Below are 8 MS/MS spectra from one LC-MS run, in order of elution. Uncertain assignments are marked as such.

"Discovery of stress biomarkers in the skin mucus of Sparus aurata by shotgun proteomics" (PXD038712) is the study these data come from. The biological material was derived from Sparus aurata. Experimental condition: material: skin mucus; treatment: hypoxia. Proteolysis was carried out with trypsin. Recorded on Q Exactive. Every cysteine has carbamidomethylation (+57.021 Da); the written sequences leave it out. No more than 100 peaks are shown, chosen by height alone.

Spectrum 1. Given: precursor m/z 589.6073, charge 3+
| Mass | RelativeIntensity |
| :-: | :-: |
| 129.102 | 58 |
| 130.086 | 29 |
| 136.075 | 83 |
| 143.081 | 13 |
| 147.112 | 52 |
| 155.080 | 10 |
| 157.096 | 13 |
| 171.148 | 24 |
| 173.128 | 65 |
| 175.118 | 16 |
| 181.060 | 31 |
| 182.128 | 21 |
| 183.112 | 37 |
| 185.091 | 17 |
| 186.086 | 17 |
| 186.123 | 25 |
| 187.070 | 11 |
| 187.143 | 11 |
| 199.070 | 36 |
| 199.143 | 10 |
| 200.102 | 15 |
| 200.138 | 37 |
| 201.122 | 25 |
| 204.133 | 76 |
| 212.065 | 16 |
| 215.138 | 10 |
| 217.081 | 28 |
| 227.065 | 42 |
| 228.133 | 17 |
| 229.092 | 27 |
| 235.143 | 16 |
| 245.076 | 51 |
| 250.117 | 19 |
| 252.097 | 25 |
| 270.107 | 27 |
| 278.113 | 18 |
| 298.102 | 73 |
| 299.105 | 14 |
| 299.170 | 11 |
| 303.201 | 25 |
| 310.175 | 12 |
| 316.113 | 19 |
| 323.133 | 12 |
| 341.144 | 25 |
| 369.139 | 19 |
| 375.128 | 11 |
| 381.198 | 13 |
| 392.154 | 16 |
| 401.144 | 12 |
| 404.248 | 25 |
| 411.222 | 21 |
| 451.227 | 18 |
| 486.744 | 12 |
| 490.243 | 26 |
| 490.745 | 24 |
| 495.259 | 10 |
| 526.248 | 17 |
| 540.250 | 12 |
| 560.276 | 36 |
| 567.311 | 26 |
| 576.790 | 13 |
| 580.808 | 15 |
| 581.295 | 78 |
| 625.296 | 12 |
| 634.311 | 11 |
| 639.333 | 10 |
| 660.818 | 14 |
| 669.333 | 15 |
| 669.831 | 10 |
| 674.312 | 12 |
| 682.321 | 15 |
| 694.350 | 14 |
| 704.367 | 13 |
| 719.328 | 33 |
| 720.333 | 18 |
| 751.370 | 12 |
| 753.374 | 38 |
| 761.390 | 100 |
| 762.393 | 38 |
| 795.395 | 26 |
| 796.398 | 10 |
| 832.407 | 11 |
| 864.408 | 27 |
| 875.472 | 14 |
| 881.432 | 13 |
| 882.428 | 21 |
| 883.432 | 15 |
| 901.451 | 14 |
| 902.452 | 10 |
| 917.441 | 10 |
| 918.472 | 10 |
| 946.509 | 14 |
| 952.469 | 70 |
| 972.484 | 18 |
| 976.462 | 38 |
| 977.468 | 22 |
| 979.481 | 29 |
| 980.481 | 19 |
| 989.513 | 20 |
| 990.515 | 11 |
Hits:
1. EDAANNYAR(cit)GHYTVGK, probability 90%
Modifications: citrullination on R9; Monoisotopic mass: 1765.8020 Da; Bond coverage: 12 of 15; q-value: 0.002; Neutral mass: 1765.800 Da; Residues whose order the peaks leave open: E1-D2, A4-N6
Interpreted peaks: y1 147.112, y2 204.133, y3 303.201, y4 404.248, y5 567.311, y6 704.367, y7 761.390, y7^2+ 381.198, y8 918.472, y9 989.513, y9^2+ 495.259, y10^2+ 576.790, b2 245.076, b3 316.113, y1-H2O 129.102, y1-NH3 130.086, y2-H2O 186.123, y8-NH3 901.451, y8-NH3^2+ 451.227, y9-NH3 972.484, y9-NH3^2+ 486.744, y11-NH3^2+ 625.296, y12-NH3^2+ 682.321, b2-H2O 227.065, b3-H2O 298.102, b4-H2O 369.139, a2 217.081, int. NNY 392.154, Y immonium 136.075, b3-H2O isotope 299.105, y7 isotope 762.393, y8-NH3 isotope 902.452, y9 isotope 990.515

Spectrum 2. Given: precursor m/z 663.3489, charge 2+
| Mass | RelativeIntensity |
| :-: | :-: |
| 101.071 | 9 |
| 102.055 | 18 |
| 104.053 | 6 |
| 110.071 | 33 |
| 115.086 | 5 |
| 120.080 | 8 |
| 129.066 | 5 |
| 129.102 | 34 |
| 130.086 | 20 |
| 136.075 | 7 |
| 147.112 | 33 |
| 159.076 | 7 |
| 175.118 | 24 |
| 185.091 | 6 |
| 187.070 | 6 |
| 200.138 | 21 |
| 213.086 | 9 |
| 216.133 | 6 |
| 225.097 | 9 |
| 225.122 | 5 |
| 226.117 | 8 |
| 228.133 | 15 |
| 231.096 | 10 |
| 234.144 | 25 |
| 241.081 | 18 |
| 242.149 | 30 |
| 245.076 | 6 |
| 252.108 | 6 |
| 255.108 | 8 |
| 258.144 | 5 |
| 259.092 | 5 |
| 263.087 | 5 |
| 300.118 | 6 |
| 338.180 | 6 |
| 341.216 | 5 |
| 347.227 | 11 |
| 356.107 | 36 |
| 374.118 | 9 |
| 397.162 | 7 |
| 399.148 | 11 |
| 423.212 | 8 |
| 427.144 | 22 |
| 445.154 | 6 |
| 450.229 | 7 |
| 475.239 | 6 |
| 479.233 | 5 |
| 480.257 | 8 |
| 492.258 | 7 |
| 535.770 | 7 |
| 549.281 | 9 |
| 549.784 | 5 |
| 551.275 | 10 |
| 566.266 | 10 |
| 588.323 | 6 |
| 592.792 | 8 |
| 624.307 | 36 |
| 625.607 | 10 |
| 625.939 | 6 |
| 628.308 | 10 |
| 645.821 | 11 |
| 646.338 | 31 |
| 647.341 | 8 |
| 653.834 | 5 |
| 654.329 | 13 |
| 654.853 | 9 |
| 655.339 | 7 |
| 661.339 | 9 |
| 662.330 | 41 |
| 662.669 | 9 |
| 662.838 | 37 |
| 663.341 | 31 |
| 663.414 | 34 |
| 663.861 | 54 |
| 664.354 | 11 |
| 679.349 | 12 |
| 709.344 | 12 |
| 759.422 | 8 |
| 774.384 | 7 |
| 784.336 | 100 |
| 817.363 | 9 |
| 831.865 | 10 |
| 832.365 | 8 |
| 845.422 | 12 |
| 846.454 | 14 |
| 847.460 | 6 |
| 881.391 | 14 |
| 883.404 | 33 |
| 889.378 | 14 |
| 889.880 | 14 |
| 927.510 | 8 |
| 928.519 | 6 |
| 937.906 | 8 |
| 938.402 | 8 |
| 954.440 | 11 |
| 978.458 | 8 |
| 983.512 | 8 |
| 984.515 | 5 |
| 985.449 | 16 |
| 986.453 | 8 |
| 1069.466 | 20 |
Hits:
1. NLNHSLPSDLSK selected as M+1, probability 99%
Modifications: none; Monoisotopic mass: 1323.6783 Da; Bond coverage: 9 of 11; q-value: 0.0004; From protein: non-specific serine/threonine protein kinase (STK38, A0A671VT25); Neutral mass: 1324.683 Da (M+1 peak); Residues whose order the peaks leave open: N1-L2, S8-D9
Interpreted peaks: y1 147.112, y2 234.144, y3 347.227, y5 549.281, y6 646.338, y7 759.422, y8 846.454, y9 983.512, y9^2+ 492.258, b2 228.133, b4 479.233, b5 566.266, b6 679.349, b9 978.458, y1-H2O 129.102, y1-NH3 130.086, y2-H2O 216.133, b6-H2O 661.339, b8-H2O 845.422, b8-H2O^2+ 423.212, a2 200.138, p-H2O^2+ 653.834, p-NH3^2+ 654.329, p^2+ 662.838, int. PSD 300.118, int. HSL 338.180, H immonium 110.071, y6 isotope 647.341, p^2+ isotope 663.341, y8 isotope 847.460, y9 isotope 984.515

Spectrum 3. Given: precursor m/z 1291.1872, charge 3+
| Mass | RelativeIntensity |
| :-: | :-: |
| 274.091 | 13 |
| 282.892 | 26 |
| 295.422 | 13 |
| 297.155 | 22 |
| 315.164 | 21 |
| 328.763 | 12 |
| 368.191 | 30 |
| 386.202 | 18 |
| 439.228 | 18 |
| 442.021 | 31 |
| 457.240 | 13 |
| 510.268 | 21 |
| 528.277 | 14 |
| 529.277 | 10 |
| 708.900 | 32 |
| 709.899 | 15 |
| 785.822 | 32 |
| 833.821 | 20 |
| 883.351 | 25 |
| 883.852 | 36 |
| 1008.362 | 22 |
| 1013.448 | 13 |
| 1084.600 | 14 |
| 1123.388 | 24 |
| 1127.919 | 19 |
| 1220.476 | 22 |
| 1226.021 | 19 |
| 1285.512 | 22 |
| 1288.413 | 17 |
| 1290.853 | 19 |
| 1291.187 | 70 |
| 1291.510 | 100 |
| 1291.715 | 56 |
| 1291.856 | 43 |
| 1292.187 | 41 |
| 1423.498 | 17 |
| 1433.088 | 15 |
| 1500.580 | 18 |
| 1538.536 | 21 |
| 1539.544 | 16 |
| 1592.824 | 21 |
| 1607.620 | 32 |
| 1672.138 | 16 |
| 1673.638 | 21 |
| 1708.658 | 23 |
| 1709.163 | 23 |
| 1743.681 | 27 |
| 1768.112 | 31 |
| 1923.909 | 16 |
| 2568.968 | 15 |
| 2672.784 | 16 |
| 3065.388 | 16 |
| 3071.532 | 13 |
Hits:
1. AAATAAAMVDKWEGEDEDEDVKDNWDDEDEDEEK selected as M+1, probability 90%
Modifications: none; Monoisotopic mass: 3869.5494 Da; Bond coverage: 10 of 33; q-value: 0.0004; From protein: Eukaryotic translation initiation factor 3 subunit J (EIF3J, A0A671VB97); Neutral mass: 3870.540 Da (M+1 peak); Residues whose order the peaks leave open: A1-T4, M8-D20, N24-W25, D27-K34
Interpreted peaks: y8 1008.362, y9 1123.388, y11 1423.498, y12 1538.536, y13^2+ 833.821, y14^2+ 883.351, y27^2+ 1672.138, b4 315.164, b5 386.202, b6 457.240, b7 528.277, b4-H2O 297.155, b5-H2O 368.191, b6-H2O 439.228, b7-H2O 510.268, p^3+ 1290.853, int. VDKW 529.277, y14^2+ isotope 883.852, p^3+ isotope 1291.187, y12 isotope 1539.544

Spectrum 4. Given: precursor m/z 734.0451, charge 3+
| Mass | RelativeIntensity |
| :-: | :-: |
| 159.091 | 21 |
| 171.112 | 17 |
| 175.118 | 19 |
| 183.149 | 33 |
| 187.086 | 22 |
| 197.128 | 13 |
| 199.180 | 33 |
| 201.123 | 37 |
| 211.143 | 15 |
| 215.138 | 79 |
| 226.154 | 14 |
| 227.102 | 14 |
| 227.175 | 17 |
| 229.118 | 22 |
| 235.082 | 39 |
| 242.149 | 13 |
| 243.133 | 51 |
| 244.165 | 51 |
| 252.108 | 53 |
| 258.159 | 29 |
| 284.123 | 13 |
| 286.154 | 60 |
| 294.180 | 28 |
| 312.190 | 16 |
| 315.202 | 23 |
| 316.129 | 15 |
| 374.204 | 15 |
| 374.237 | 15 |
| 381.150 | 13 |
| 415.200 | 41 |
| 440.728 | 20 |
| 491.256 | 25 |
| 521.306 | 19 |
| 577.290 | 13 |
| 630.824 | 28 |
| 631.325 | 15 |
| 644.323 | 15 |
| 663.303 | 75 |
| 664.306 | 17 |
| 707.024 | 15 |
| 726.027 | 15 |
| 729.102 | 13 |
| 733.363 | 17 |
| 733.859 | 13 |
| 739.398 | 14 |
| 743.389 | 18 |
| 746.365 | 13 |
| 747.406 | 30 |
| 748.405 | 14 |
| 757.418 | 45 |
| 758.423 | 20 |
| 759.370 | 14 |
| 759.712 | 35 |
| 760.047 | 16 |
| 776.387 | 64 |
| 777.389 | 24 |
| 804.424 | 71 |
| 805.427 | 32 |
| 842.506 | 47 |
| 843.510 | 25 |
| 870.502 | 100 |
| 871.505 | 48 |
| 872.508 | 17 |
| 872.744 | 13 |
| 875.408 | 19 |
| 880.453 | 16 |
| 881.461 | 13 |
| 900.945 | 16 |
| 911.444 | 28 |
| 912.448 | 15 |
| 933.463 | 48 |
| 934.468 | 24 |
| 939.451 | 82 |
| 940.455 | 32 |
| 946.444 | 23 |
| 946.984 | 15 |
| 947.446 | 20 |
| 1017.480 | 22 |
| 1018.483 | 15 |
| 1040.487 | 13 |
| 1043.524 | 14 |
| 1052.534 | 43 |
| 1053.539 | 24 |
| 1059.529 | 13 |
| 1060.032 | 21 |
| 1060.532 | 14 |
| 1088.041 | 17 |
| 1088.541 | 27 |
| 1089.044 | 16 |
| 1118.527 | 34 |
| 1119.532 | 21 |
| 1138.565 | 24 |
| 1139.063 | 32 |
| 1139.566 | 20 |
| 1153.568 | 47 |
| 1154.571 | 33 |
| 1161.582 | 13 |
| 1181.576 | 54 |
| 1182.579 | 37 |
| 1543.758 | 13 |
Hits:
1. IEGDLKGPEVDIEGPEFNIK selected as M+1, probability 99%
Modifications: none; Monoisotopic mass: 2198.1107 Da; Bond coverage: 11 of 19; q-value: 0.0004; From protein: AHNAK nucleoprotein (AHNAK, A0A671VWS5); Neutral mass: 2199.113 Da (M+1 peak); Residues whose order the peaks leave open: G3-K6, G7-E9, P15-E16, N18-K20
Interpreted peaks: y3 374.237, y4 521.306, y6 747.406, y6^2+ 374.204, y7 804.424, y8 933.463, y10 1161.582, y11^2+ 630.824, y14 1543.758, y19^2+ 1043.524, b2 243.133, b11 1153.568, b11^2+ 577.290, a2 215.138, int. GPE 284.123, y11^2+ isotope 631.325, y6 isotope 748.405, y7 isotope 805.427, y8 isotope 934.468, b11 isotope 1154.571

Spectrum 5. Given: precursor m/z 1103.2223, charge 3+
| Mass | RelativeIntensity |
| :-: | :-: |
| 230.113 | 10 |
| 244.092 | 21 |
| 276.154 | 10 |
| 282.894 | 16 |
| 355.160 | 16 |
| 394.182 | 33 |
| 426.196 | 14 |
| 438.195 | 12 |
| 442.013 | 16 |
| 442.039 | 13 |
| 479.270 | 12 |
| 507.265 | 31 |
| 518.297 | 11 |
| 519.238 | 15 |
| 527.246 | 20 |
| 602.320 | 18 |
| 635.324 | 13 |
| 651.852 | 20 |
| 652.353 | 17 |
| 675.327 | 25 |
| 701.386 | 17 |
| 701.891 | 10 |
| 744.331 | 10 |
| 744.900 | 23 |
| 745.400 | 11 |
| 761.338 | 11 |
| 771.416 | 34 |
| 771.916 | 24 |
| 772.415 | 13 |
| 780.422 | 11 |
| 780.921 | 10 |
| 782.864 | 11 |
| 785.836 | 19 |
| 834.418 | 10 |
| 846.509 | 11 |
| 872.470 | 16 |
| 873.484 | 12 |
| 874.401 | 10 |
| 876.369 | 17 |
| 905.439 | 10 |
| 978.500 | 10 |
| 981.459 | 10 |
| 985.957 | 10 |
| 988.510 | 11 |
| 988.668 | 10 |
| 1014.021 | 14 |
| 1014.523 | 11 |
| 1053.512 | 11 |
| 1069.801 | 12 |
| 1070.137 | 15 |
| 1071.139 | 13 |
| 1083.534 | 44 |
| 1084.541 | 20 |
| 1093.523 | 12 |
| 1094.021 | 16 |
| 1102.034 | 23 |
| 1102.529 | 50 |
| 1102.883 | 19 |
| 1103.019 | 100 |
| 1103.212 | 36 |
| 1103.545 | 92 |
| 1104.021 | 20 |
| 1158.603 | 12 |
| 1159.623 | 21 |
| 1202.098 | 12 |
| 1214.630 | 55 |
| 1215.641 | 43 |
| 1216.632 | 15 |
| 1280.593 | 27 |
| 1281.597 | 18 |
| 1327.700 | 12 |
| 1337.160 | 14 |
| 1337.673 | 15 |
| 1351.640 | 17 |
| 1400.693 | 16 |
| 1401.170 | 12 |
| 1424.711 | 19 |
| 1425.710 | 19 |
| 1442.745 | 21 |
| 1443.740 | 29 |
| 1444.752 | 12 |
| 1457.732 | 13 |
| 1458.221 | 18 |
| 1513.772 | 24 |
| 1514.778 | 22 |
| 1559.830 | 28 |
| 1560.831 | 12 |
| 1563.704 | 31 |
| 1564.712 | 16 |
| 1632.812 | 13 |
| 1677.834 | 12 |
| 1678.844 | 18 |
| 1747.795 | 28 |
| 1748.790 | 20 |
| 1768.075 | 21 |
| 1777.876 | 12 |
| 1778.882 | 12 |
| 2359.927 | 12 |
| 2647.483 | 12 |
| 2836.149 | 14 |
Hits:
1. ANAHIQGGAQRVVVSAPSPDAPMFVMGVNEEK selected as M+1, probability 90%
Modifications: none; Monoisotopic mass: 3305.6285 Da; Bond coverage: 15 of 31; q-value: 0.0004; From protein: Glyceraldehyde-3-phosphate dehydrogenase (GAPDHS, A0A671WFH9); Neutral mass: 3306.645 Da (M+1 peak); Residues whose order the peaks leave open: A1-H4, G7-V12, P17-S18, P19-D20, P22-F24, V25-M26, G27-V28, N29-E30, E31-K32
Interpreted peaks: y2 276.154, y4 519.238, y6 675.327, y8 905.439, y11 1280.593, y12 1351.640, y14 1563.704, y16 1747.795, y16^2+ 874.401, y27^2+ 1400.693, b4 394.182, b5 507.265, b6 635.324, b12^2+ 602.320, b13^2+ 651.852, b14^2+ 701.386, b15^2+ 744.900, b16 1559.830, b16^2+ 780.422, b18^2+ 872.470, b20^2+ 978.500, b21^2+ 1014.021, y21-NH3^2+ 1093.523, b16-H2O^2+ 771.416, a5 479.270, p^3+ 1102.883, b13^2+ isotope 652.353, b14^2+ isotope 701.891, b15^2+ isotope 745.400, b16-H2O^2+ isotope 771.916, b16-H2O^2+ 2nd isotope 772.415, b16^2+ isotope 780.921, b21^2+ isotope 1014.523, y21-NH3^2+ isotope 1094.021, p^3+ isotope 1103.212, p^3+ 2nd isotope 1103.545, y11 isotope 1281.597, b16 isotope 1560.831, y14 isotope 1564.712, y16 isotope 1748.790

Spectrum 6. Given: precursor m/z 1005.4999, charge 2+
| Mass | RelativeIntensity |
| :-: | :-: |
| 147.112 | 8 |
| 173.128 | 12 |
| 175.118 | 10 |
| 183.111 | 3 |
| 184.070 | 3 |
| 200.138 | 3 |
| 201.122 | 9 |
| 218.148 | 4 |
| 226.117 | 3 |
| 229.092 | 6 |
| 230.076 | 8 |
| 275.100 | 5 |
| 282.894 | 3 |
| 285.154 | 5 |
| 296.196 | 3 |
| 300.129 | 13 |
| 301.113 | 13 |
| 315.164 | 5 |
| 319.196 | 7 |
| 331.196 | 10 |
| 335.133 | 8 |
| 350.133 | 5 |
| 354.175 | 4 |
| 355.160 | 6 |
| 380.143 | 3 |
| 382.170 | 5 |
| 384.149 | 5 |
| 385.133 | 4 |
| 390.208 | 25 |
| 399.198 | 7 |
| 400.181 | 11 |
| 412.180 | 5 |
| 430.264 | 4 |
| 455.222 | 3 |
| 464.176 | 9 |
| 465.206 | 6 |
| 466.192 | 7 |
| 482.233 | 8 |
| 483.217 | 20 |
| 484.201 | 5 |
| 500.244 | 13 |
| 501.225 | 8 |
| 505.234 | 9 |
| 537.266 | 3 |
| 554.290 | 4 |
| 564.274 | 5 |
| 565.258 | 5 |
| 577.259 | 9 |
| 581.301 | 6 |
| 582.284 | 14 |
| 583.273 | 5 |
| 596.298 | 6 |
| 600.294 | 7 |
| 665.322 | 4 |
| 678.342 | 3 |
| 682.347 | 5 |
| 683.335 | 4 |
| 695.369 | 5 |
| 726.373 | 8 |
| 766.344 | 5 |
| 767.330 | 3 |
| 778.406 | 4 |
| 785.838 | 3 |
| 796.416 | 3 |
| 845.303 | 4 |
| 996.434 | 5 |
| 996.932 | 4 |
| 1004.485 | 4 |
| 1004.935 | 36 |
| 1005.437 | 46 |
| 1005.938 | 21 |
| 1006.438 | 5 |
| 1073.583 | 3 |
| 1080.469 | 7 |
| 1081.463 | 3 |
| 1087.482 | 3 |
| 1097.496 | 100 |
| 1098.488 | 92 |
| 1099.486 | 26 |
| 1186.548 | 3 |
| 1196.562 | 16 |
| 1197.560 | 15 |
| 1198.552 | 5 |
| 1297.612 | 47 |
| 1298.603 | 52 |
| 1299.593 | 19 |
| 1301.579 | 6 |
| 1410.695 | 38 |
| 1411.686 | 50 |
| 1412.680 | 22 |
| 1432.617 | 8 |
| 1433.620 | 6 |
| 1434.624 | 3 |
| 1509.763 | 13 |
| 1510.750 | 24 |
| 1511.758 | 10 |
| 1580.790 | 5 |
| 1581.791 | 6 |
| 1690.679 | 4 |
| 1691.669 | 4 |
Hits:
1. TVNN(deam)AVITVPAYFNDSQR, probability 70%
2. TVN(deam)NAVITVPAYFNDSQR, probability 5%
Neutral mass: 2008.985 Da
Interpreted peaks (best match): y1 175.118, y3 390.208, y4 505.234, y6 766.344, y9 1097.496, y10 1196.562, y11 1297.612, y12 1410.695, y13 1509.763, y14 1580.790, b2 201.122, b3 315.164, b5 501.225, b6 600.294, y9-NH3 1080.469, b2-H2O 183.111, b4-H2O 412.180, b5-H2O 483.217, b5-NH3 484.201, b6-H2O 582.284, b6-NH3 583.273, b7-H2O 695.369, b8-H2O 796.416, a2 173.128, int. NN(deam) 230.076, int. NN(deam)A 301.113, int. VNN(deam)A 400.181, int. FNDS 464.176, y9-NH3 isotope 1081.463, y10 isotope 1197.560, y14 isotope 1581.791

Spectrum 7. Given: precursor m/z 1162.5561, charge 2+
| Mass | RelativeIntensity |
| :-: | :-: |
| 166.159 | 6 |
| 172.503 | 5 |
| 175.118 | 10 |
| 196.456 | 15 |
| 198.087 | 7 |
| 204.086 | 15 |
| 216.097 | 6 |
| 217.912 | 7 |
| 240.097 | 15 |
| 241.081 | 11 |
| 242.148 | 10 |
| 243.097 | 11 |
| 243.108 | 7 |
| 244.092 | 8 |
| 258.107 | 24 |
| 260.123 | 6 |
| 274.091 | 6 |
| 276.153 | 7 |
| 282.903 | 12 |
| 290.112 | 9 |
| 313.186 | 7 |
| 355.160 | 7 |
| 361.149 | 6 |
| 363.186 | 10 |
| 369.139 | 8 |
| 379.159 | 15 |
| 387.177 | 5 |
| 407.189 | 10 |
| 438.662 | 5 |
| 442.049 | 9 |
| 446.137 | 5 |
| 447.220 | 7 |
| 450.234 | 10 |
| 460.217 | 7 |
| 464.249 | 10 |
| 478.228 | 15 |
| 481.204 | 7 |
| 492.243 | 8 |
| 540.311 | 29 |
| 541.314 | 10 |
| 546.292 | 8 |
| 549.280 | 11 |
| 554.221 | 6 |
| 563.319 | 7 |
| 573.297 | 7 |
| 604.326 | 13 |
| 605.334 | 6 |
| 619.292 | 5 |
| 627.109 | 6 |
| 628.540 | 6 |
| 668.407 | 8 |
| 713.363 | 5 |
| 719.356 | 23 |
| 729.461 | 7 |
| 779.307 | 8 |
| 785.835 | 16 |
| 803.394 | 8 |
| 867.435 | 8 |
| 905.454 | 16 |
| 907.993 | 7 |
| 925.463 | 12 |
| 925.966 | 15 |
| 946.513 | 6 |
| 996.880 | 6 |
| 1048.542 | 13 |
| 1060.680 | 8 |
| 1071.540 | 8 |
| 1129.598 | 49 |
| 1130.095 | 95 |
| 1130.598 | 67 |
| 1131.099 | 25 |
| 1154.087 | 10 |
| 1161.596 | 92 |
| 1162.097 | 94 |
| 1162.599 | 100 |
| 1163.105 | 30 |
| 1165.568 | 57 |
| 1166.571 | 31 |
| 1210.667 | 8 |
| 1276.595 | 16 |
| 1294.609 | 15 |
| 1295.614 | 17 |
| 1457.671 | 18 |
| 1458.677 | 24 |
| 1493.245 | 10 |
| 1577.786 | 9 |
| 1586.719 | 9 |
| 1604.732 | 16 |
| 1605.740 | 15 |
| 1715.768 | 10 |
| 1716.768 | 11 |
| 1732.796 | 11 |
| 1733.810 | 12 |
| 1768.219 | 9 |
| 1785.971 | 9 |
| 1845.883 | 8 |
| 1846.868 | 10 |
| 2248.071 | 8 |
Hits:
1. VYGSAIQFYEPYSVDQLSEK selected as M+1, probability 99%
Modifications: none; Monoisotopic mass: 2322.1056 Da; Bond coverage: 11 of 19; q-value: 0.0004; From protein: DENN domain containing 4C (DENND4C, A0A671YX40); Neutral mass: 2323.098 Da (M+1 peak); Residues whose order the peaks leave open: V1-S4, Q7-F8, P11-Y12, S13-V14, Q16-L17, E19-K20
Interpreted peaks: y2 276.153, y3 363.186, y5 604.326, y6 719.356, y8 905.454, y10 1165.568, y11 1294.609, y12 1457.671, y14 1732.796, y15 1845.883, b4 407.189, b5 478.228, y11-H2O 1276.595, y13-H2O 1586.719, y14-NH3 1715.768, b5-H2O 460.217, b6-H2O 573.297, a5 450.234, int. GSA-H2O 198.087, int. GSA 216.097, int. AIQ 313.186, int. YGSA 379.159, int. PYSV 447.220, y5 isotope 605.334, y10 isotope 1166.571, y11 isotope 1295.614, y12 isotope 1458.677, y14-NH3 isotope 1716.768, y14 isotope 1733.810

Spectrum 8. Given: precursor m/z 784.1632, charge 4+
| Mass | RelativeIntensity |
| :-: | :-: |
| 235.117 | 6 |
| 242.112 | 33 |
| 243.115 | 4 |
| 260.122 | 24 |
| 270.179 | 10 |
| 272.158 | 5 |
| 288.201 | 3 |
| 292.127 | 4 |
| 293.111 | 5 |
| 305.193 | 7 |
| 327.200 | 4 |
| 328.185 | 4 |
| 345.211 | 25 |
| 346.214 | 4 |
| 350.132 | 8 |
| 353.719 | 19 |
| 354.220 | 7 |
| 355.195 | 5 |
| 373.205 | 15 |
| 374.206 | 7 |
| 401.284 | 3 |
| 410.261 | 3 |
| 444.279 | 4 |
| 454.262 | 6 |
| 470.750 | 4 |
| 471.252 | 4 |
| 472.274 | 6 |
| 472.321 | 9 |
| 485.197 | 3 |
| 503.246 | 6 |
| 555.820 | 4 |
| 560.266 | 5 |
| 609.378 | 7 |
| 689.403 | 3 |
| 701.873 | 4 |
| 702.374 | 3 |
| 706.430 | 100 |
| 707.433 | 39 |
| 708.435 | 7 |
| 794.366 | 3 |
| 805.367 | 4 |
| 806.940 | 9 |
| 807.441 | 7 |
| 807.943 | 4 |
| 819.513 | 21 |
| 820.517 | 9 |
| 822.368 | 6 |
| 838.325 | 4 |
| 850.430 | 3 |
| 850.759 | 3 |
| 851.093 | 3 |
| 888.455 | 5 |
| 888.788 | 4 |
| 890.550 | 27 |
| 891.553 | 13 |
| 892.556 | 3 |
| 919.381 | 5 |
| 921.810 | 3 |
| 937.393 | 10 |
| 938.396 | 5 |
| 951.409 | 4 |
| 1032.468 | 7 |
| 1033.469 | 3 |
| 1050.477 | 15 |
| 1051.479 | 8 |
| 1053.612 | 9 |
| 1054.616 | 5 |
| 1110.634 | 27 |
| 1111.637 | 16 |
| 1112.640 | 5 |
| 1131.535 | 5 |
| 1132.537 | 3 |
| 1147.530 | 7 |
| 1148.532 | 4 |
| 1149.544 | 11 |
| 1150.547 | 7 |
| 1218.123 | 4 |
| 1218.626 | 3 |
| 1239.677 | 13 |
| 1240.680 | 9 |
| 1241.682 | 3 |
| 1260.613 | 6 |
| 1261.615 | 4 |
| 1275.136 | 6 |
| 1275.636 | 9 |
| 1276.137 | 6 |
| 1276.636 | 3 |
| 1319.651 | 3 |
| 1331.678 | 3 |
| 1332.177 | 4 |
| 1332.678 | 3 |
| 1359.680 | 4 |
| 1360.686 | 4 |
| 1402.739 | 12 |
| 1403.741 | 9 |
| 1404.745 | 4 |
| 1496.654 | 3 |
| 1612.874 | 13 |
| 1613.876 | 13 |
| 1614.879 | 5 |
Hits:
1. TTGIVLDS(-h2o)GDGVSHTVPIYEGYALPHAILR, probability 40%
2. TTGIVLDSGDGVS(-h2o)HTVPIYEGYALPHAILR, probability 40%
Neutral mass: 3132.624 Da
Interpreted peaks (best match): y2 288.201, y3 401.284, y4 472.321, y5 609.378, y5^2+ 305.193, y6 706.430, y6^2+ 353.719, y7 819.513, y7^2+ 410.261, y8 890.550, y9 1053.612, y10 1110.634, y10^2+ 555.820, y11 1239.677, y12 1402.739, y12^2+ 701.873, y14 1612.874, y14^2+ 806.940, y24^2+ 1275.136, y24^3+ 850.430, y25^2+ 1331.678, b3 260.122, b4 373.205, b5 472.274, y6-NH3 689.403, b3-H2O 242.112, b4-H2O 355.195, b5-H2O 454.262, a4 345.211, a5 444.279, int. PH 235.117, int. GIV 270.179, int. TGI 272.158, int. GYA 292.127, int. YE 293.111, int. VLD 328.185, int. YEG 350.132, int. PIY 374.206, int. PIYE 503.246, int. PIYEG 560.266, b3-H2O isotope 243.115, a4 isotope 346.214, y6^2+ isotope 354.220, y12^2+ isotope 702.374, y6 isotope 707.433, y6 2nd isotope 708.435, y14^2+ isotope 807.441, y14^2+ 2nd isotope 807.943, y7 isotope 820.517, y24^3+ isotope 850.759, y24^3+ 2nd isotope 851.093, y8 isotope 891.553, y8 2nd isotope 892.556, y9 isotope 1054.616, y10 isotope 1111.637, y10 2nd isotope 1112.640, y11 isotope 1240.680, y11 2nd isotope 1241.682, y24^2+ isotope 1275.636, y24^2+ 2nd isotope 1276.137, y24^2+ 3rd isotope 1276.636, y25^2+ isotope 1332.177, y25^2+ 2nd isotope 1332.678, y12 isotope 1403.741, y12 2nd isotope 1404.745, y14 isotope 1613.876, y14 2nd isotope 1614.879